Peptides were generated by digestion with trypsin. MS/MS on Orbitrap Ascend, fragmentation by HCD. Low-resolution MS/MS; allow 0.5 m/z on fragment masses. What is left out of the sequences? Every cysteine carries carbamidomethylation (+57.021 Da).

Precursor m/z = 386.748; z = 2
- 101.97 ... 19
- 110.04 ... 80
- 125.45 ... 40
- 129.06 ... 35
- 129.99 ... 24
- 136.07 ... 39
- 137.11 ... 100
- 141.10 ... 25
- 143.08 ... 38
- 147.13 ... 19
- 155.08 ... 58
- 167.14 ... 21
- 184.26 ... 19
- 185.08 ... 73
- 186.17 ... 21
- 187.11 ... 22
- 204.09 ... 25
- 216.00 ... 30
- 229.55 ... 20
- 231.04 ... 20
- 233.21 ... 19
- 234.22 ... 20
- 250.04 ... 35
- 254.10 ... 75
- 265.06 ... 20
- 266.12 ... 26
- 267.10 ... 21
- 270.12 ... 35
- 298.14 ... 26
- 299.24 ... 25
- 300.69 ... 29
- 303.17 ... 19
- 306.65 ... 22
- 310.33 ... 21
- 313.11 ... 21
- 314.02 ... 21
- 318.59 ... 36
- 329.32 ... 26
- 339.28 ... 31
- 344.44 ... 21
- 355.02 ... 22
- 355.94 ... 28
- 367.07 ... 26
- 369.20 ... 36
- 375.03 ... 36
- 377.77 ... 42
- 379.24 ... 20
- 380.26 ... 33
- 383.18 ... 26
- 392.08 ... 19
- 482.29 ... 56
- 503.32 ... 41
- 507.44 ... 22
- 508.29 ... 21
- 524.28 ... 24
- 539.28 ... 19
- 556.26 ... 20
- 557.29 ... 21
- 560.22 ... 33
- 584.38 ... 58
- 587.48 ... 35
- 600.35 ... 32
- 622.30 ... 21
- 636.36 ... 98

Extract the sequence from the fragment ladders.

A precursor at m/z 386.748 with charge 2+ means a neutral mass of 771.481 Da.

Here is the y series, read from the C-terminus and starting from water plus a proton (19.018):
y? 155.08: +136.06 = an unresolved gap
y? 270.12: +115.04 = D
y? 383.18: +113.06 = L/I
y? 482.29: +99.11 = V
y? 539.28: +56.99 = G
y? 636.36: +97.08 = P
From the last y ion up to MH+: 136.13 = an unresolved gap

The b ladder begins at 1.007 (a proton) and is read from the N-terminus:
b? 234.22: +233.21 = an unresolved gap
b? 503.32: +269.10 = a gap consistent with L/I + R
The whole peptide (MH+ - H2O) lies 251.16 above the last b ion, matching a gap consistent with H + N

Sequence with mass gaps: (136.13 Da)PGVLD(136.06 Da). L is written for L/I.

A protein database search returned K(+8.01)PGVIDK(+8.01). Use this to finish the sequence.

K(+8.01) weighs 136.109, for the gap of 136.13.
K(+8.01) weighs 136.109, for the gap of 136.06.
Its calculated mass is 771.483 Da, and the precursor gives 771.481.

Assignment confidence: almost certain, 99%
Fragment annotation:
155.08 y(1)
270.12 y(2)
383.18 y(3)
482.29 y(4)
539.28 y(5)
636.36 y(6)
234.22 b(2)
503.32 b(5)
137.11 y(1)-H2O
600.35 b(6)-H2O
377.77 prec-H2O++